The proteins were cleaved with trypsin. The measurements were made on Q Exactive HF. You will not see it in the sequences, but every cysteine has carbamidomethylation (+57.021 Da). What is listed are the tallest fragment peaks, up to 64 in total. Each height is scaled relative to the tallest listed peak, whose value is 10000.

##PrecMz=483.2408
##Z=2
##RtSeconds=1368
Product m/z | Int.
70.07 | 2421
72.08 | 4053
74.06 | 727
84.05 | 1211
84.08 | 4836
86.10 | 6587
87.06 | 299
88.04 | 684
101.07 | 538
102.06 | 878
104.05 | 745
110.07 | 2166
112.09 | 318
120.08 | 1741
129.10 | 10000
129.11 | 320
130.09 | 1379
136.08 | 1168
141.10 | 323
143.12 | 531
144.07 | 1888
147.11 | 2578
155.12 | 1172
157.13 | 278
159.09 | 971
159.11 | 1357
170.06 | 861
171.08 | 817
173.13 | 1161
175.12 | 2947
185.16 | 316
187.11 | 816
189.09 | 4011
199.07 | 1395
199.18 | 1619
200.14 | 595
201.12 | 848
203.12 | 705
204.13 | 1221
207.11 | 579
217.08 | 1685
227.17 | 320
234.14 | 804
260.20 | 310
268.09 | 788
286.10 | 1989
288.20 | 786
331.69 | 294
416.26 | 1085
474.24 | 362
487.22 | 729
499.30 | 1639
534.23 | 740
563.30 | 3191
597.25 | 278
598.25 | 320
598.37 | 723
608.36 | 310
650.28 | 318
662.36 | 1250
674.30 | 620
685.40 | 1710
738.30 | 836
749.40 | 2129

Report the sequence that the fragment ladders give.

The neutral mass calculated from the precursor m/z 483.2408 and charge 2+ is 964.467 Da.

y series, reading in from the C-terminus, initial value water plus a proton (19.018):
y1 175.12: +156.10 = R
y2 288.20: +113.08 = L/I
y3 416.26: +128.06 = Q
y4 563.30: +147.04 = M(+15.99)
y5 662.36: +99.06 = V
y6 749.40: +87.04 = S
Final y -> MH+: 216.07 = possibly D + T, or E + S (order not shown)

That gives <216.07>SVM[+15.9949]QLR; these steps do not settle the rest. I and L are not distinguished.

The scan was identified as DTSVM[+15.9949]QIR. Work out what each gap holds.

216.07 = DT (calculated 216.075)
Total: 964.465 Da calculated, 964.467 Da from the precursor.

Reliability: 0.99
Fragment ions: immonium V at 72.08, immonium T at 74.06, immonium Q-NH3 at 84.05, immonium L/I at 86.10, a1+ at 88.04, immonium Q at 101.07, immonium M at 104.05, immonium R-NH3 at 112.09, immonium R at 129.11, y1+ at 175.12, a2+ at 189.09, b2-H2O+ at 199.07, b2+ at 217.08, b3-H2O+ at 286.10, y2+ at 288.20, y5++ at 331.69, y3+ at 416.26, y4-CH4SO+ at 499.30, y4+ at 563.30, y5-CH4SO+ at 598.37, y5+ at 662.36, y6-CH4SO+ at 685.40, y6+ at 749.40